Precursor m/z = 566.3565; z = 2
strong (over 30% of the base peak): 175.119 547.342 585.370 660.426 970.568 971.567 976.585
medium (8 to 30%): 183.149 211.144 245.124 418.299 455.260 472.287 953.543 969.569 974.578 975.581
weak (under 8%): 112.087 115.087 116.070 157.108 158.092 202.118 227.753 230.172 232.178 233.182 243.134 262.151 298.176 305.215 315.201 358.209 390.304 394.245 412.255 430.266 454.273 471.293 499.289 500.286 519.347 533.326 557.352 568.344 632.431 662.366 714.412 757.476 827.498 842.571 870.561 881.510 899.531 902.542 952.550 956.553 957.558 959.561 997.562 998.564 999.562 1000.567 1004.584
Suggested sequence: (+304.21)-LELPLSR
Chance of being right: 0.99
Mods: a TMTpro tag on the N-terminus | Precursor error: +0.0 ppm | Explained intensity: 40% | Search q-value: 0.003 | From protein: RNA-binding protein MEX3D (MEX3D, Q86XN8) | Precursor neutral mass: 1130.698 Da | Order not fixed by the main ion series: none
Annotation: {"112.09": "Imm-R-NH3", "157.11": "y1-H2O", "158.09": "y1-NH3", "175.12": "y1", "245.12": "y2-NH3", "262.15": "y2", "298.18": "internal PLS", "305.22": "cleaved tag", "358.21": "y3-NH3", "390.30": "a1", "418.30": "b1", "454.27": "y4-H2O", "455.26": "y4-NH3", "472.29": "y4", "519.35": "a2", "547.34": "b2", "557.35": "precursor-H2O^2", "568.34": "y5-NH3", "585.37": "y5", "632.43": "a3", "660.43": "b3", "714.41": "y6", "757.48": "b4", "842.57": "a5", "870.56": "b5"}

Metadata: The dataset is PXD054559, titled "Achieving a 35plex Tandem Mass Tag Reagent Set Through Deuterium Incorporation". The sample originates from Homo sapiens. Recorded for this sample: material: cells. The protease here was trypsin. Fragmentation type: HCD.